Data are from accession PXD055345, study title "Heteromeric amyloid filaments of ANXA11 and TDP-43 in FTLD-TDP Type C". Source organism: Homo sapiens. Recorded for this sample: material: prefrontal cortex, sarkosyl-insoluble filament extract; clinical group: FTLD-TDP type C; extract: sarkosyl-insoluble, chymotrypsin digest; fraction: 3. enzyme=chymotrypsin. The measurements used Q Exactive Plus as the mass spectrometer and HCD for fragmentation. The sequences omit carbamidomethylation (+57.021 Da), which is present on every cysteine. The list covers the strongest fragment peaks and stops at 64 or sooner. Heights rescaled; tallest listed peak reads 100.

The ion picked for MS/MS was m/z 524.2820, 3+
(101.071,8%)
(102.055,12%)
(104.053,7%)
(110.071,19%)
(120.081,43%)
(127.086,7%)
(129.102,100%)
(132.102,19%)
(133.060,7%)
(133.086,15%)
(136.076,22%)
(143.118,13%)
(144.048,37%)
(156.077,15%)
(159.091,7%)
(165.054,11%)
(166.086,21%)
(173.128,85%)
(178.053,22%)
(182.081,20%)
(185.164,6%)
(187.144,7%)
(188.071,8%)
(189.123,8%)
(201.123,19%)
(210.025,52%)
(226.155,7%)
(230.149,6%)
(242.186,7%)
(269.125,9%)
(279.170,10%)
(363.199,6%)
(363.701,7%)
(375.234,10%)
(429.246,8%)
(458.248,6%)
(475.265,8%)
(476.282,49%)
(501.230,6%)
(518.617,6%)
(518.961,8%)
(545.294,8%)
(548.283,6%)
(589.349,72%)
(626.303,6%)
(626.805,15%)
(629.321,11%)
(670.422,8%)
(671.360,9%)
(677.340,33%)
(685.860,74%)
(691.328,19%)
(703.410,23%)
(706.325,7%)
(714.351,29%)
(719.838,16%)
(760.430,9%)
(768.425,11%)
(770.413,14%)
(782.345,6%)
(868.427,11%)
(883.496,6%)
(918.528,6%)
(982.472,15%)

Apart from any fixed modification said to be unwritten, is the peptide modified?
The answer is no.

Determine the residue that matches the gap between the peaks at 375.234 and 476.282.
The peaks are 101.048 apart, matching threonine (T) with residue mass 101.048.

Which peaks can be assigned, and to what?
y(1) +L 132.102 | y(3) +SR 375.234 | y(4) +T 476.282 | y(6) +NI 703.410 | y(7) +G 760.430 | y(8) 2+ +P 429.246 | y(13) 2+ 685.860 | b(2) +SL 201.123 | b(7) 714.351 | b(9) +PG 868.427 | b(10) +N 982.472 | b(11) 2+ +I 548.283 | y(13)-NH3 2+ 677.340 | a(2) 173.128 | internal-GNP 269.125

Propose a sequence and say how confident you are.
SLADRGNPGNITSRL
ID confidence: near certain

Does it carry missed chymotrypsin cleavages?
missed=1; after L2.